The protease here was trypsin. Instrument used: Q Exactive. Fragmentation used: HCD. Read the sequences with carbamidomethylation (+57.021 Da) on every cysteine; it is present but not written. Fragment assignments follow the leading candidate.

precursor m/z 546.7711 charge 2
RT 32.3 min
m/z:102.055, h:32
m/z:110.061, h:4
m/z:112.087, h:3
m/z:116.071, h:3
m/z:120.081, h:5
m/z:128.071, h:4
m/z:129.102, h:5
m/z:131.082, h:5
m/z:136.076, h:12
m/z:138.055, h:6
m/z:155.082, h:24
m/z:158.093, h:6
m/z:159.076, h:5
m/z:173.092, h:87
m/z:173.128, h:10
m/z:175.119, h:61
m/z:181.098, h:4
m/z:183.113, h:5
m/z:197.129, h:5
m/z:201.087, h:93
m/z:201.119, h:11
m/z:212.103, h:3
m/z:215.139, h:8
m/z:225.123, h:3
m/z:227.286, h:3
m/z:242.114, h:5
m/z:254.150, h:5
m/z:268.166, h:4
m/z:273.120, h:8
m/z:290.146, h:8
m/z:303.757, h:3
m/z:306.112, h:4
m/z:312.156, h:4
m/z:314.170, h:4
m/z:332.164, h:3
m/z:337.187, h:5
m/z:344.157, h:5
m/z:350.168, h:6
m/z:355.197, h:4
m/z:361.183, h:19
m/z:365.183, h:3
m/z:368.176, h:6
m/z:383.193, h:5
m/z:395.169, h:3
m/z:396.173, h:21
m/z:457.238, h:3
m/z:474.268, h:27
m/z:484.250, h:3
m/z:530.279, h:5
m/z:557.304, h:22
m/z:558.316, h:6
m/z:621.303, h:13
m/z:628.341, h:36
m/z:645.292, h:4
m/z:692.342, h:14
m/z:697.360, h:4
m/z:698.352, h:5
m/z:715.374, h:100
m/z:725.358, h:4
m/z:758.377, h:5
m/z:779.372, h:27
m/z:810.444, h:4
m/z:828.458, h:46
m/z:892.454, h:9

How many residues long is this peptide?
Residues: 10.

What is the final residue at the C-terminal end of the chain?
R, arginine.

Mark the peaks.
175.119,y1+
290.146,y2+
361.183,y3+
474.268,y4+
621.303,y5+
692.342,y6+
779.372,y7+
892.454,y8+
201.087,b2+
314.170,b3+
158.093,y1-NH3+
273.120,y2-NH3+
344.157,y3-NH3+
457.238,y4-NH3+
557.304,y5-CH4SO+
628.341,y6-CH4SO+
715.374,y7-CH4SO+
828.458,y8-CH4SO+
383.193,b4-H2O+
173.092,a2+
131.082,SA-CO internal
159.076,SA internal
306.112,SAM[Oxidation] internal
332.164,AM[Oxidation]L internal
102.055,E immonium
112.087,R-NH3 immonium

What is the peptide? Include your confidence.
AELSAM[Oxidation]LADR
Conf.: 99%

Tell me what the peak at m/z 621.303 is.
The peak at m/z 621.303 is the ion y5+, which here means the last 5 residues (MLADR), charge 1+.

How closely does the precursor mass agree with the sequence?
The calculated m/z equals 546.7713; accordingly, the error equals -0.4 ppm.

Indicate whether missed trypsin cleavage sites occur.
Zero.